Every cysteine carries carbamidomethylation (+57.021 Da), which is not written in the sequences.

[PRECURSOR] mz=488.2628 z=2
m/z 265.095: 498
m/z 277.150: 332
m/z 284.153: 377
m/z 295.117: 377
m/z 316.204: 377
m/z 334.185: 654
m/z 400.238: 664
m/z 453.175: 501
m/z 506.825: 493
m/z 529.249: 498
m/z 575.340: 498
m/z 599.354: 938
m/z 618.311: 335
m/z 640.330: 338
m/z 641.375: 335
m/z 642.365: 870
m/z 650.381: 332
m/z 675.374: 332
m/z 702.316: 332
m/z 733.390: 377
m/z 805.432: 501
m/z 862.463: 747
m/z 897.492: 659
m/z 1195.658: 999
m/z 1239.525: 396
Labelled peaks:
- 334.185: b3
- 400.238: y3
- 642.365: y5
- 805.432: y6
- 862.463: y7
Proposed peptides:
1. LGYLEPQR | 99%
Modifications: none | Chemical formula: C44H70N12O13 | Mass error: -7.7 ppm | Explained intensity: 27% | Cleavages seen: 4 of 7 | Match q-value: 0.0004 | Organism: Klebsiella pneumoniae | Neutral mass: 974.511 Da | Residues the ladder does not order: L4-E5, P6-R8

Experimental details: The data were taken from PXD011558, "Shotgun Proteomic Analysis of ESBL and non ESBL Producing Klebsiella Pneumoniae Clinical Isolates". The sample material stems from Klebsiella pneumoniae subsp. pneumoniae KP5-1. Proteins reduced with DTT, alkylated with iodoacetamide and digested overnight with trypsin at 37°C; analysed by shotgun LC-MS/MS on a TripleTOF 5600. Peptides were produced with trypsin as the protease. Acquisition instrument: TripleTOF 5600.